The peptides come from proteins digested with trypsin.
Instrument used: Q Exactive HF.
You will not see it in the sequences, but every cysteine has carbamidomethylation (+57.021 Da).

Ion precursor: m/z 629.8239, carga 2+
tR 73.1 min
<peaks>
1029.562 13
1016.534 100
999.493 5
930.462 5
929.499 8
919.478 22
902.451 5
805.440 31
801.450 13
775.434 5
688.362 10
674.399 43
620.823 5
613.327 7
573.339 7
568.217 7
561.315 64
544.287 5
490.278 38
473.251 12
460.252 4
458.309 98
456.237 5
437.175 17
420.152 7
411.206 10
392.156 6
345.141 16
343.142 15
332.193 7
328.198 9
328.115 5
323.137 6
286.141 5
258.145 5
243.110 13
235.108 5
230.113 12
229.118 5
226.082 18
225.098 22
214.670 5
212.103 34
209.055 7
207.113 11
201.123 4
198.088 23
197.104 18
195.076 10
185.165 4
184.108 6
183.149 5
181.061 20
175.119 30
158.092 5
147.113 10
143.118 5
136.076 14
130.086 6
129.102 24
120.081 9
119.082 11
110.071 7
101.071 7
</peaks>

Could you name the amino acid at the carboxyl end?
Arginine, i.e. R.

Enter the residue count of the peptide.
Its length is 11 residues.

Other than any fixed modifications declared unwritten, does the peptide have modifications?
No, there is none to report.

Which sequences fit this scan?
QNPNMIAPAFR
Confidence in the match: very strong

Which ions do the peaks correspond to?
a1: 101.071
immonium F: 120.081
y1-NH3: 158.092
y1: 175.119
internal NP-CO: 184.108
internal NP: 212.103
b2-H2O: 225.098
b2-NH3: 226.082
b2: 243.110
b3-NH3: 323.137
internal PNM: 343.142
b4-NH3: 437.175
y4-NH3: 473.251
y4: 490.278
y5-NH3: 544.287
y5: 561.315
b5-NH3: 568.217
y6: 674.399
y7: 805.440
y8-NH3: 902.451
y8: 919.478
y9: 1016.534

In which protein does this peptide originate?
Methionine--tRNA ligase (metG, A0ABN0BCT8), residues 177 to 187.

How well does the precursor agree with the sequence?
That is an error of +3.5 ppm, since the calculated m/z is 629.8217.

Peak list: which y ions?
y1, y4, y5, y6, y7, y8 and y9.